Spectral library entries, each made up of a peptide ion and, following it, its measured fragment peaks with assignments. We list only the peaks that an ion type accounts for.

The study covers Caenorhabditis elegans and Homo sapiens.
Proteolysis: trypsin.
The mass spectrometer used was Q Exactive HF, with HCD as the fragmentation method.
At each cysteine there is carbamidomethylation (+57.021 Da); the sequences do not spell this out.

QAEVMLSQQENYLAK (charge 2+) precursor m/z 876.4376
129.103(48) <y1-H2O>
130.087(24) <y1-NH3>
136.076(61) <imm(Y)>
147.113(63) <y1>
172.109(26) <a2>
182.093(24) <b2-H2O>
183.077(25) <b2-NH3>
200.103(70) <b2>
200.140(17) <y2-H2O>
201.123(49) <y2-NH3>
218.150(47) <y2>
300.157(16) <internal AEV>
311.137(35) <b3-H2O>
312.118(43) <b3-NH3>
329.145(100) <b3>
331.235(29) <y3>
410.203(29) <b4-H2O>
411.187(76) <b4-NH3>
428.216(19) <b4>
431.231(93) <internal VMLS>
488.253(34) <y8-H2O 2+>
542.235(19) <b5-NH3>
608.344(16) <y5>
737.388(20) <y6>
865.450(20) <y7>
976.487(20) <y8-NH3>
1080.533(78) <y9>
1193.621(43) <y10>
1324.659(44) <y11>
1423.741(21) <y12>
1552.776(22) <y13>
P(correct): 99%

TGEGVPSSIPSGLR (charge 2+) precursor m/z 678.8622
102.055(6) <imm(E)>
143.118(4) <internal GL-CO>
159.077(14) <b2>
171.113(7) <internal GL>
175.119(12) <y1>
187.071(14) <internal GE>
201.123(4) <internal SI>
240.134(5) <internal SGL-H2O>
244.093(9) <internal GEG>
258.145(6) <internal SGL>
270.110(3) <b3-H2O>
288.119(8) <b3>
327.130(6) <b4-H2O>
343.164(3) <internal GEGV>
345.141(18) <b4>
355.201(3) <internal IPSG>
416.214(21) <a5>
426.198(7) <b5-H2O>
444.210(8) <b5>
457.260(4) <y9 2+>
512.285(5) <y5-NH3>
529.311(12) <y5>
729.433(3) <y7>
816.456(5) <y8>
895.503(3) <y9-H2O>
913.511(100) <y9>
1069.603(4) <y11>
P(correct): 99%

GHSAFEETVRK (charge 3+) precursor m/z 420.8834
102.056(95) <imm(E)>
110.072(41) <imm(H)>
112.087(8) <imm(R-NH3)>
120.081(100) <imm(F)>
129.103(60) <y1-H2O>
130.087(41) <y1-NH3>
131.082(18) <internal SA-CO>
147.113(62) <y1>
159.077(15) <internal SA>
167.094(34) <a2>
173.129(27) <internal TV-CO>
195.088(65) <b2>
201.123(11) <internal TV>
252.169(13) <y4 2+>
264.109(12) <b3-H2O>
282.119(20) <b3>
303.214(13) <y2>
307.684(18) <y5-H2O 2+>
335.147(26) <b4-H2O>
353.156(23) <b4>
372.206(10) <y6-H2O 2+>
402.282(23) <y3>
454.745(7) <y7 2+>
472.228(10) <a5>
482.213(11) <b5-H2O>
486.268(7) <internal ETVR>
500.226(24) <b5>
503.331(46) <y4>
614.366(12) <y5-H2O>
629.262(11) <b6>
632.375(33) <y5>
743.405(10) <y6-H2O>
761.417(12) <y6>
P(correct): 99%